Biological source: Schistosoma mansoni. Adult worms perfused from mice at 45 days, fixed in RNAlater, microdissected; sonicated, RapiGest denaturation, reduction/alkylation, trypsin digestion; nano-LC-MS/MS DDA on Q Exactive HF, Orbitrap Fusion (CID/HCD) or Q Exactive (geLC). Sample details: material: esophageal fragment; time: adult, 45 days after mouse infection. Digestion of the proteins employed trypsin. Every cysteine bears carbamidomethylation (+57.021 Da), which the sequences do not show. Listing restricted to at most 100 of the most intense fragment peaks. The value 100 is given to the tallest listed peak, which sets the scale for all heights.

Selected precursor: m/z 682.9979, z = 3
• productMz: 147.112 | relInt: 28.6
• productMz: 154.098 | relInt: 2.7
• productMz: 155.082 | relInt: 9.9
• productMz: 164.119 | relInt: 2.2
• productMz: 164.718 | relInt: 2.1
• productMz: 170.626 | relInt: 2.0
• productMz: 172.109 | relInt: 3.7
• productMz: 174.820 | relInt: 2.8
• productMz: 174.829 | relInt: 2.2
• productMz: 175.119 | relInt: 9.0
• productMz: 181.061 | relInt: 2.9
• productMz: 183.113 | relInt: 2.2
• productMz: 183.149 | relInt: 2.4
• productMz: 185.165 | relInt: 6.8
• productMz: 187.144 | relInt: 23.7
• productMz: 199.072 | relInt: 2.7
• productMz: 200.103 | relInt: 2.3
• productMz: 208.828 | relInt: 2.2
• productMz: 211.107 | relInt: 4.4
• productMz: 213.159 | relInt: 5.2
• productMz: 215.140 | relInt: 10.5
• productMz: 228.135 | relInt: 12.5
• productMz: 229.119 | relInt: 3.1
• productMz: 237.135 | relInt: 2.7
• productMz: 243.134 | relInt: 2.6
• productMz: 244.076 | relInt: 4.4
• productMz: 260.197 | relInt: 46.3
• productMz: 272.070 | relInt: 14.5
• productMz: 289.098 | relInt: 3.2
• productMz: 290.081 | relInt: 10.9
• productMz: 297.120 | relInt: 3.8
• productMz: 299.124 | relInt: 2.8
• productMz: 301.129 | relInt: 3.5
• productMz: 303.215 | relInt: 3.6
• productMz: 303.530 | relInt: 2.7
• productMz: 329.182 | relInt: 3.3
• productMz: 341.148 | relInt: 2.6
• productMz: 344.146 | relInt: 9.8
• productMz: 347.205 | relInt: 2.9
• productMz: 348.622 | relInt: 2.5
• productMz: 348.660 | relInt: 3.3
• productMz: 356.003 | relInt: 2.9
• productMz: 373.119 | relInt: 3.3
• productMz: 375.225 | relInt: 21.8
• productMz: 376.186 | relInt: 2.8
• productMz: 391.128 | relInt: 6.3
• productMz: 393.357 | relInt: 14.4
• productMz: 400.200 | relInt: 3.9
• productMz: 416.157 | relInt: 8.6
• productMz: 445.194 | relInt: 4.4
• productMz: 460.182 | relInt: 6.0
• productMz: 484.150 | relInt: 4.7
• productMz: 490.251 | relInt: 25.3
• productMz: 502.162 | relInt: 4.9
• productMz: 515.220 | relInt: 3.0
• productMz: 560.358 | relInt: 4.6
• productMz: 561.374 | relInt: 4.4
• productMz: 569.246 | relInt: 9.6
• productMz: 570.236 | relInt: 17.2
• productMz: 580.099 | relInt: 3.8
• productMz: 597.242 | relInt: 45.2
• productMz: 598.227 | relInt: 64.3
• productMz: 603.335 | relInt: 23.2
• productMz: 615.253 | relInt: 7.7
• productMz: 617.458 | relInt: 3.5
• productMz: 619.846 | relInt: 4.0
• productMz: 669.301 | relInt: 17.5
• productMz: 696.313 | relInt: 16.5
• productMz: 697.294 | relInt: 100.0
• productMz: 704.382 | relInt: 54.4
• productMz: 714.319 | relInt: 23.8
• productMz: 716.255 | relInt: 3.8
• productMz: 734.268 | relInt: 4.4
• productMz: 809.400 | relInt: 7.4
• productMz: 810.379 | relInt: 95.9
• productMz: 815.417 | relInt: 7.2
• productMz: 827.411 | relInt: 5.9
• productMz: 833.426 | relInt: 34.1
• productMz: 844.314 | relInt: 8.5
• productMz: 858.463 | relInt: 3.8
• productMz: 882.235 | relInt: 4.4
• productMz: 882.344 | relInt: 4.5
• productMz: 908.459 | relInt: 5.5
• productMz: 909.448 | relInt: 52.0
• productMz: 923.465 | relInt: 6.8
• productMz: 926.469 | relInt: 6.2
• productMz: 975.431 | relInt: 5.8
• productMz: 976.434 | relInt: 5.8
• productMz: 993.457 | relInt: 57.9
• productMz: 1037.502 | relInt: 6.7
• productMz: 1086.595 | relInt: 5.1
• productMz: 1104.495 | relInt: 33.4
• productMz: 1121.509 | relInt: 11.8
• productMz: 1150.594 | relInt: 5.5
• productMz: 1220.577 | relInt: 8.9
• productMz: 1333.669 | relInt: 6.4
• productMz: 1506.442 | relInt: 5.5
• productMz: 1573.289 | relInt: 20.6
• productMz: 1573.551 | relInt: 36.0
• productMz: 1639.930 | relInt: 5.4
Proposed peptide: QADYHVLVQCETLDDLK
How sure: confident, 99%
Modifications: only the fixed ones | Formula: C88H139N23O31S | Theoretical neutral mass: 2045.9728 Da | Precursor mass error: -0.5 ppm | Cleavages seen: 13 of 16 | Protein match: V-type proton ATPase subunit (A0A3Q0KI67) | Residues: 33-49 | Protein's organism: Schistosoma mansoni | Observed mass: 2045.972 Da | Residues whose order the peaks leave open: Q1-A2, D3-H5
Peak assignments:
m/z 147.112: y(1)
m/z 260.197: y(2)
m/z 375.225: y(3)
m/z 490.251: y(4)
m/z 603.335: y(5)
m/z 704.382: y(6)
m/z 833.426: y(7)
m/z 993.457: y(8)
m/z 1121.509: y(9)
m/z 1220.577: y(10)
m/z 1333.669: y(11)
m/z 200.103: b(2)
m/z 615.253: b(5)
m/z 714.319: b(6)
m/z 827.411: b(7)
m/z 926.469: b(8)
m/z 815.417: y(7)-H2O
m/z 976.434: y(8)-NH3
m/z 1104.495: y(9)-NH3
m/z 297.120: b(3)-H2O
m/z 460.182: b(4)-H2O
m/z 597.242: b(5)-H2O
m/z 598.227: b(5)-NH3
m/z 299.124: b(5)-H2O(2+)
m/z 696.313: b(6)-H2O
m/z 697.294: b(6)-NH3
m/z 348.660: b(6)-H2O(2+)
m/z 809.400: b(7)-H2O
m/z 810.379: b(7)-NH3
m/z 908.459: b(8)-H2O
m/z 909.448: b(8)-NH3
m/z 1037.502: b(9)-NH3
m/z 172.109: a(2)
m/z 185.165: int. VL-CO
m/z 187.144: int. TL-CO
m/z 213.159: int. VL
m/z 215.140: int. TL
m/z 228.135: int. VQ
m/z 229.119: int. LD
m/z 237.135: int. HV
m/z 272.070: int. CE-H2O
m/z 289.098: int. QC
m/z 290.081: int. CE
m/z 301.129: int. YH
m/z 344.146: int. LDD
m/z 373.119: int. CET-H2O
m/z 391.128: int. CET
m/z 400.200: int. YHV
m/z 416.157: int. DYH
m/z 445.194: int. TLDD